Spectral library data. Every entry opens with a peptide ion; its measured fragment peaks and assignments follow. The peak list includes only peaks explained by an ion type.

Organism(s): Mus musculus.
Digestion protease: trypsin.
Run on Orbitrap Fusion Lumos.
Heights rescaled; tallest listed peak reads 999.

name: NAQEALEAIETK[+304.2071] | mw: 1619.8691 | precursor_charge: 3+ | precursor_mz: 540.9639
810.362 | 45 [b8-NH3]; 794.492 | 24 [y4]; 776.482 | 43 [y4-H2O]; 756.350 | 26 [b7]; 739.325 | 57 [b7-NH3]; 681.408 | 321 [y3]
663.399 | 285 [y3-H2O]; 627.308 | 48 [b6]; 610.283 | 94 [b6-NH3]; 552.366 | 538 [y2]; 514.225 | 124 [b5]; 497.197 | 57 [b5-NH3]
451.319 | 999 [y1]; 443.188 | 70 [b4]; 426.164 | 44 [b4-NH3]; 400.182 | 36 [int. AQEA]; 329.145 | 85 [int. AQE]; 314.170 | 116 [int. EAL]
314.145 | 74 [b3]; 311.135 | 38 [int. AQE-H2O]; 305.214 | 243 [tag ion]; 297.119 | 62 [b3-NH3]; 276.687 | 43 [y2²⁺]; 258.108 | 89 [int. QE]
243.133 | 104 [int. LE]; 240.098 | 27 [int. QE-H2O]; 215.139 | 38 [int. LE-CO]; 201.087 | 52 [int. EA]; 200.103 | 41 [int. AQ]; 186.087 | 52 [b2]
185.128 | 66 [int. AL]; 169.061 | 23 [b2-NH3]; 158.092 | 120 [a2]; 157.133 | 89 [int. AL-CO]
How sure: 99%

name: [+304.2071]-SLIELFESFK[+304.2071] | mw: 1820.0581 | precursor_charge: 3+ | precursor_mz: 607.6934
1205.668 | 15 [b8-H2O]; 1007.602 | 37 [b6]; 961.530 | 44 [y5]; 860.539 | 385 [b5]; 842.528 | 13 [b5-H2O]; 832.544 | 33 [a5]
814.462 | 110 [y4]; 796.451 | 51 [y4-H2O]; 747.456 | 999 [b4]; 719.461 | 52 [a4]; 685.419 | 304 [y3]; 668.393 | 141 [y3-NH3]
667.409 | 22 [y3-H2O]; 618.414 | 321 [b3]; 598.388 | 211 [y2]; 590.419 | 34 [a3]; 505.330 | 316 [b2]; 487.319 | 41 [b2-H2O]
477.335 | 29 [a2]; 451.319 | 585 [y1]; 392.246 | 79 [b1]; 305.214 | 90 [tag ion]; 299.697 | 20 [y2²⁺]; 277.118 | 78 [int. FE]
261.159 | 25 [int. LF]; 249.123 | 35 [int. FE-CO]; 243.133 | 32 [int. IE]; 235.107 | 22 [int. SF]; 233.164 | 40 [int. LF-CO]; 215.139 | 16 [int. IE-CO]
207.112 | 39 [int. SF-CO]; 120.080 | 619 [imm. F]
How sure: 99%

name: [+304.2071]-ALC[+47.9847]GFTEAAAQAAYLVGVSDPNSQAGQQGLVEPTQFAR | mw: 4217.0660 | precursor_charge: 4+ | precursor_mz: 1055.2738
1501.772 | 233 [y14]; 1486.714 | 342 [b12]; 1484.748 | 36 [y14-NH3]; 1430.735 | 362 [y13]; 1287.618 | 179 [b10]; 1245.655 | 237 [y11]
1228.630 | 72 [y11-NH3]; 1216.582 | 541 [b9]; 1145.545 | 689 [b8]; 1117.597 | 516 [y10]; 1074.509 | 243 [b7]; 947.492 | 258 [y8]
945.466 | 273 [b6]; 927.454 | 661 [b6-H2O]; 848.424 | 438 [y7]; 844.417 | 399 [b5]; 816.422 | 181 [a5]; 719.382 | 999 [y6]
697.349 | 397 [b4]; 640.329 | 139 [b3]; 545.270 | 43 [int. PTQFA]; 498.230 | 60 [int. PNSQA]; 489.335 | 688 [b2]; 461.340 | 38 [a2]
427.193 | 65 [int. PNSQ]; 393.224 | 53 [y3]; 376.251 | 492 [b1]; 376.199 | 37 [y3-NH3]; 348.256 | 59 [a1]; 342.177 | 70 [int. AAAQ]
327.166 | 47 [int. PTQ]; 309.155 | 56 [int. PTQ-H2O]; 306.144 | 57 [int. GFT]; 305.214 | 128 [tag ion]; 302.134 | 40 [int. TEA]; 299.134 | 85 [int. PNS]
271.139 | 183 [int. AAQ]; 246.155 | 55 [y2]; 231.097 | 52 [int. TE]; 227.102 | 36 [int. EP]; 213.086 | 66 [int. DP]; 212.102 | 143 [int. PN]
200.102 | 136 [int. AQ]; 199.107 | 48 [int. PT]; 185.092 | 47 [int. DP-CO]; 175.118 | 213 [y1]; 172.108 | 46 [int. AQ-CO]; 158.092 | 41 [y1-NH3]
157.097 | 45 [int. VG]; 143.081 | 50 [int. AA]; 136.075 | 186 [imm. Y]; 120.080 | 144 [imm. F]; 115.086 | 37 [int. AA-CO]
How sure: 90%

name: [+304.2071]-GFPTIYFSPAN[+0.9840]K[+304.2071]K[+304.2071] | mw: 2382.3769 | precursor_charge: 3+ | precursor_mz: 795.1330
1217.648 | 160 [b8]; 1166.735 | 486 [y5]; 1130.616 | 60 [b7]; 998.647 | 252 [y3]; 983.550 | 296 [b6]; 883.620 | 728 [y2]
820.487 | 595 [b5]; 802.477 | 81 [b5-H2O]; 792.491 | 187 [a5]; 782.457 | 71 [y8²⁺]; 707.403 | 649 [b4]; 689.395 | 343 [b4-H2O]
679.408 | 111 [a4]; 509.303 | 999 [b2]; 499.827 | 72 [y3²⁺]; 491.294 | 85 [b2-H2O]; 481.308 | 360 [a2]; 475.254 | 54 [int. PTIY]
451.319 | 645 [y1]; 362.235 | 560 [b1]; 312.191 | 63 [int. PTI]; 305.214 | 562 [tag ion]; 294.180 | 131 [int. PTI-H2O]; 235.107 | 47 [int. FS]
215.139 | 52 [int. TI]; 199.107 | 115 [int. PT]; 187.144 | 70 [int. TI-CO]; 185.092 | 137 [int. SP]; 181.097 | 98 [int. PT-H2O]; 136.075 | 649 [imm. Y]
120.080 | 315 [imm. F]
How sure: 99%